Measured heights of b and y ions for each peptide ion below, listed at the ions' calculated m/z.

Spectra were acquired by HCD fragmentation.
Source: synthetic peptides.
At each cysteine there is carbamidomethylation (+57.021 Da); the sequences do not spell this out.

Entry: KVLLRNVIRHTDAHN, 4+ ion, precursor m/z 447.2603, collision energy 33
- m=133.06 i=619 y1
- m=228.17 i=20 b2
- m=270.12 i=120 y2
- m=341.16 i=200 y3
- m=347.65 i=30 y6^2
- m=444.90 i=20 y11^3
- m=456.18 i=20 y4
- m=506.31 i=40 b13^3
- m=520.29 i=699 y13^3
- m=531.78 i=20 y9^2
- m=553.31 i=999 y14^3
- m=694.29 i=20 y6
- m=723.44 i=140 b12^2
- m=758.96 i=70 b13^2

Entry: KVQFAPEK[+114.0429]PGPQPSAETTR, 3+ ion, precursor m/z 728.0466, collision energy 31
- m=175.12 i=30 y1
- m=228.17 i=30 b2
- m=356.23 i=60 b3
- m=377.21 i=40 y3
- m=381.19 i=110 y7^2
- m=493.75 i=150 y9^2
- m=503.30 i=70 b4
- m=506.26 i=20 y4
- m=521.79 i=50 b8^2
- m=522.26 i=50 y10^2
- m=570.79 i=709 y11^2
- m=574.33 i=380 b5
- m=577.29 i=50 y5
- m=598.82 i=50 b10^2
- m=664.33 i=80 y6
- m=691.85 i=120 y12^2
- m=711.38 i=140 b12^2
- m=761.38 i=999 y7
- m=800.43 i=110 b7
- m=804.90 i=280 y14^2
- m=840.42 i=110 y15^2
- m=889.44 i=70 y8
- m=913.96 i=20 y16^2
- m=977.98 i=20 y17^2
- m=986.49 i=220 y9
- m=1027.52 i=20 y18^2
- m=1042.57 i=280 b8
- m=1140.56 i=589 y11
- m=1196.64 i=60 b10

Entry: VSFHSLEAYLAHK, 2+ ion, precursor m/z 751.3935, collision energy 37
- m=147.11 i=480 y1
- m=187.11 i=110 b2
- m=284.17 i=999 y2
- m=355.21 i=460 y3
- m=468.29 i=200 y4
- m=471.24 i=220 b4
- m=558.27 i=270 b5
- m=584.81 i=270 y10^2
- m=631.36 i=130 y5
- m=671.35 i=150 b6
- m=702.39 i=180 y6
- m=800.39 i=220 b7
- m=831.44 i=160 y7
- m=871.43 i=380 b8
- m=944.52 i=270 y8
- m=1031.55 i=599 y9
- m=1034.49 i=380 b9
- m=1147.58 i=90 b10
- m=1168.61 i=110 y10
- m=1218.62 i=90 b11
- m=1315.68 i=50 y11

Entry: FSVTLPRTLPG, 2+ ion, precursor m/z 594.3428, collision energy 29
- m=173.09 i=659 y2
- m=235.11 i=250 b2
- m=286.18 i=10 y3
- m=334.18 i=30 b3
- m=377.23 i=10 y7^2
- m=401.23 i=20 b7^2
- m=435.22 i=80 b4
- m=451.76 i=20 b8^2
- m=477.29 i=20 y9^2
- m=508.30 i=10 b9^2
- m=543.32 i=20 y5
- m=548.31 i=20 b5
- m=640.38 i=999 y6
- m=753.46 i=270 y7
- m=854.51 i=749 y8
- m=902.51 i=40 b8
- m=953.58 i=260 y9
- m=1015.59 i=390 b9
- m=1040.61 i=130 y10

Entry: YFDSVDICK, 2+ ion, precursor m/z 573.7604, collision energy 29
- m=147.11 i=30 y1
- m=307.14 i=380 y2
- m=311.14 i=160 b2
- m=420.23 i=140 y3
- m=426.17 i=80 b3
- m=492.23 i=10 y8^2
- m=513.20 i=10 b4
- m=535.25 i=190 y4
- m=634.32 i=100 y5
- m=721.35 i=270 y6
- m=836.38 i=999 y7
- m=983.45 i=280 y8

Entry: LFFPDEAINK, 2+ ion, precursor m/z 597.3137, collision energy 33
- m=147.11 i=50 y1
- m=261.16 i=979 b2
- m=374.24 i=120 y3
- m=393.70 i=509 y7^2
- m=408.23 i=20 b3
- m=445.28 i=120 y4
- m=467.24 i=190 y8^2
- m=574.32 i=170 y5
- m=689.35 i=200 y6
- m=786.40 i=999 y7
- m=933.47 i=410 b8
- m=1080.54 i=50 y9

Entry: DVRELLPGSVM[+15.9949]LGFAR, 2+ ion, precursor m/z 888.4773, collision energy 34
- m=175.12 i=215 y1
- m=215.10 i=39 b2
- m=246.16 i=20 y2
- m=371.20 i=98 b3
- m=450.25 i=20 y4
- m=500.25 i=59 b4
- m=525.77 i=39 y10^2
- m=563.33 i=39 y5
- m=613.33 i=59 b5
- m=726.41 i=215 b6
- m=781.43 i=39 y14^2
- m=823.47 i=39 b7
- m=830.96 i=999 y15^2
- m=880.49 i=59 b8
- m=967.52 i=20 b9
- m=1050.54 i=137 y10
- m=1066.59 i=20 b10

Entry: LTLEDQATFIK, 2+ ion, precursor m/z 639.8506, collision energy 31
- m=147.11 i=180 y1
- m=215.14 i=769 b2
- m=260.20 i=110 y2
- m=328.22 i=20 b3
- m=407.27 i=180 y3
- m=457.27 i=30 b4
- m=508.31 i=190 y4
- m=532.78 i=100 y9^2
- m=572.29 i=20 b5
- m=579.35 i=160 y5
- m=583.31 i=20 y10^2
- m=707.41 i=220 y6
- m=822.44 i=709 y7
- m=951.48 i=999 y8
- m=1019.50 i=20 b9
- m=1064.56 i=879 y9
- m=1165.61 i=290 y10